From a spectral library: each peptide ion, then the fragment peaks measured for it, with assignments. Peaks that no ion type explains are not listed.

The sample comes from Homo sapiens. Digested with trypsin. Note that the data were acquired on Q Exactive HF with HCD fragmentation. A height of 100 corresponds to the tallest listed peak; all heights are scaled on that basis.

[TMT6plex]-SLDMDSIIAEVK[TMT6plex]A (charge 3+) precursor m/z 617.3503
157.134	7	int IA-CO
173.092	7	int AE-CO
183.113	7	int SI-H2O
185.129	7	int IA
201.087	12	int AE
201.123	4	int SI
224.160	3	y2²⁺
230.170	35	cleaved tag
247.075	3	int DM
314.171	3	int IAE
317.202	7	b1
402.292	3	a2
430.286	11	b2
447.313	98	y2
545.313	52	b3
546.381	55	y3
657.414	7	y4-H2O
675.424	25	y4
676.354	16	b4
746.461	31	y5
773.370	3	b5-H2O
791.380	77	b5
850.417	15	a6
859.545	7	y6
860.402	75	b6-H2O
878.412	100	b6
963.502	16	a7
973.485	17	b7-H2O
991.496	31	b7
1104.579	2	b8
Est. probability: 0.99